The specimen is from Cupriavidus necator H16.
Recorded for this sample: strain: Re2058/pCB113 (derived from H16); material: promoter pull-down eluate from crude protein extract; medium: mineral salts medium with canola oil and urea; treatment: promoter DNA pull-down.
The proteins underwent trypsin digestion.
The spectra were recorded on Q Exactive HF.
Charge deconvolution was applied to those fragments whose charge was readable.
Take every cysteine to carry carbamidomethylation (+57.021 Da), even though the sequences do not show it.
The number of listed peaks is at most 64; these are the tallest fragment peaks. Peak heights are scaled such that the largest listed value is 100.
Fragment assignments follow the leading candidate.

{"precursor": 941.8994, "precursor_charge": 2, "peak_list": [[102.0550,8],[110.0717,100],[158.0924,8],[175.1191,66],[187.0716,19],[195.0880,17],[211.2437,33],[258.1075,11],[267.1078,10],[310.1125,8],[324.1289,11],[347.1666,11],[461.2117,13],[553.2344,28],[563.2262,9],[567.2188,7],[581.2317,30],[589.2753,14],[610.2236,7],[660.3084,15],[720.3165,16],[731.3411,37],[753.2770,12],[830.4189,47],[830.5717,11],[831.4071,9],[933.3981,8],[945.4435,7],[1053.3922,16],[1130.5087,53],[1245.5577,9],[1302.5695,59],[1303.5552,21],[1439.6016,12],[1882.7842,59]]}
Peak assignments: 175.1191 (y1 +R); 347.1666 (y3 +GD); 461.2117 (y4 +N); 589.2753 (y5 +Q); 660.3084 (y6 +A); 731.3411 (y7 +A); 830.4189 (y8 +V); 945.4435 (y9 +D); 1130.5087 (y12 +GGA); 1245.5577 (y13 +D); 1302.5695 (y14 +G); 1439.6016 (y15 +H); 720.3165 (y15²⁺); 187.0716 (b2 +GE); 258.1075 (b3 +A); 581.2317 (b6 +GEH); 753.2770 (b8 +GD); 1053.3922 (b12); 158.0924 (y1-NH3); 563.2262 (b6-H2O); 553.2344 (a6); 933.3981 (precursor-NH3²⁺); 1882.7842 (precursor); 195.0880 (int HG); 267.1078 (int EH); 310.1125 (int HGD); 324.1289 (int GEH); 102.0550 (imm(E)); 110.0717 (imm(H))
Rank 1: GEAGEHGDGGADVAAQNGDR (confident)
Modified residues: none
Monoisotopic mass: 1881.7838 Da
Precursor mass error: +0.3 ppm
Bonds covered: 14 of 19
Species: Cupriavidus necator
Measured neutral mass: 1881.784 Da
Order not fixed by the main ion series: G1-E2, G4-E5, G9-A11, G18-D19